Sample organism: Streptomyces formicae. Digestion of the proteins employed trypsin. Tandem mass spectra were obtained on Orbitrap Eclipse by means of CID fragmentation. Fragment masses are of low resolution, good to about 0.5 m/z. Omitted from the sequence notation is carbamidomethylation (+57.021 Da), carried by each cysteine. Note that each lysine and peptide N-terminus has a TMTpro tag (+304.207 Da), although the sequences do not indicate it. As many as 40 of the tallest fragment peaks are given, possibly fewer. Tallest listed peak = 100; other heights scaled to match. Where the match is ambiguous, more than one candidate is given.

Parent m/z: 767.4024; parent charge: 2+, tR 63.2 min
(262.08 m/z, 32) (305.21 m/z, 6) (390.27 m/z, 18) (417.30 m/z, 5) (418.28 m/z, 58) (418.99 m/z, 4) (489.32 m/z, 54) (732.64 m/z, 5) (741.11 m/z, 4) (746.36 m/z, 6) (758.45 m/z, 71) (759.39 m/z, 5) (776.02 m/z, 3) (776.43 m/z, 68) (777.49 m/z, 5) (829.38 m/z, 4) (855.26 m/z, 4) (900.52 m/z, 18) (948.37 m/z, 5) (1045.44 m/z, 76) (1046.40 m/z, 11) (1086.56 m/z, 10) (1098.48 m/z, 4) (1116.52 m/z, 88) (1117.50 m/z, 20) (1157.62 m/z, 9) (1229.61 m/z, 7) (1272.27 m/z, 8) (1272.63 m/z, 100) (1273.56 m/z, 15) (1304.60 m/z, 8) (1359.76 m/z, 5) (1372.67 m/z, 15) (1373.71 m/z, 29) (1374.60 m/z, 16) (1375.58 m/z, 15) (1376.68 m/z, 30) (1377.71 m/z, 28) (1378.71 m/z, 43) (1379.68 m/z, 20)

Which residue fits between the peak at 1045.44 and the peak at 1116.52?
The distance between the peaks is 71.08, which fits the residue mass of alanine (A), 71.04.

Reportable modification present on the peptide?
No modifications to list.

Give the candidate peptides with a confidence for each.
{"IAPGDAAWADSR": 0.99}

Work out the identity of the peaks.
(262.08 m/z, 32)[y2] (305.21 m/z, 6)[?] (390.27 m/z, 18)[a1] (417.30 m/z, 5)[?] (418.28 m/z, 58)[b1] (418.99 m/z, 4)[?] (489.32 m/z, 54)[b2] (732.64 m/z, 5)[?] (741.11 m/z, 4)[?] (746.36 m/z, 6)[?] (758.45 m/z, 71)[?] (759.39 m/z, 5)[?] (776.02 m/z, 3)[?] (776.43 m/z, 68)[y7] (777.49 m/z, 5)[y7 isotope] (829.38 m/z, 4)[b6] (855.26 m/z, 4)[?] (900.52 m/z, 18)[b7] (948.37 m/z, 5)[y9] (1045.44 m/z, 76)[y10] (1046.40 m/z, 11)[y10 isotope] (1086.56 m/z, 10)[b8] (1098.48 m/z, 4)[y11-H2O] (1116.52 m/z, 88)[y11] (1117.50 m/z, 20)[y11 isotope] (1157.62 m/z, 9)[b9] (1229.61 m/z, 7)[?] (1272.27 m/z, 8)[?] (1272.63 m/z, 100)[b10] (1273.56 m/z, 15)[b10 isotope] (1304.60 m/z, 8)[?] (1359.76 m/z, 5)[b11] (1372.67 m/z, 15)[?] (1373.71 m/z, 29)[?] (1374.60 m/z, 16)[?] (1375.58 m/z, 15)[?] (1376.68 m/z, 30)[?] (1377.71 m/z, 28)[?] (1378.71 m/z, 43)[?] (1379.68 m/z, 20)[?]

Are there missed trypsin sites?
Count: 0.

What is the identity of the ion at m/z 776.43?
m/z 776.43 = y7; the last 7 residues (AAWADSR), charge 1+.

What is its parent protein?
Putative large secreted protein (KY5_1825, A0A291Q5T2), residues 445 to 456.